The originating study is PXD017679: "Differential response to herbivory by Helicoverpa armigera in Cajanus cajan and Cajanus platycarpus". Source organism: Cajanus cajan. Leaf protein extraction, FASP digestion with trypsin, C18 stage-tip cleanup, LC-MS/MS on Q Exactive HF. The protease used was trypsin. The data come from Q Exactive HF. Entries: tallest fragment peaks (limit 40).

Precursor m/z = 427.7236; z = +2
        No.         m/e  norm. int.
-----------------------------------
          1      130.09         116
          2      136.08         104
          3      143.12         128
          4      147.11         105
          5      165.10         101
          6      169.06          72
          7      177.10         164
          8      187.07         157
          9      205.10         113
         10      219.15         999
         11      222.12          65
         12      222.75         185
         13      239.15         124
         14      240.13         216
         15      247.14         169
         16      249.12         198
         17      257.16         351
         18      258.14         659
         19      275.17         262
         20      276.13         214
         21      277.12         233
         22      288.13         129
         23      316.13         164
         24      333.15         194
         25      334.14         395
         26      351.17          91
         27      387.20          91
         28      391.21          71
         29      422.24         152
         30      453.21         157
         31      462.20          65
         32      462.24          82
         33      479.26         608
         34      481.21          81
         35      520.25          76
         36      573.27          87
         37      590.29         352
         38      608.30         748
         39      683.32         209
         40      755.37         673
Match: VFEGFQK
Reliability: 0.99
Modifications: none
Formula: C41H59N9O11
Theoretical neutral mass: 853.4334 Da
Intensity explained: 82%
Bond coverage: 6 of 6
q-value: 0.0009
Precursor neutral mass: 853.433 Da
Residues whose order the peaks leave open: none
Labelled peaks: 219.15 is a2; 608.30 is y5; 755.37 is y6; 258.14 is y2-NH3; 479.26 is y4; 334.14 is int FEG; 590.29 is y5-H2O; 257.16 is y2-H2O; 275.17 is y2; 277.12 is int FE; 240.13 is y4++; 276.13 is int FQ; 249.12 is int FE-CO; 333.15 is int GFQ; 247.14 is b2; 316.13 is int FEG-H2O; 177.10 is int GF-CO; 187.07 is int EG; 422.24 is y3; 130.09 is y1-NH3; 205.10 is int GF; 147.11 is y1; 462.24 is y4-NH3; 481.21 is int FEGF; 169.06 is int EG-H2O; 462.20 is int EGFQ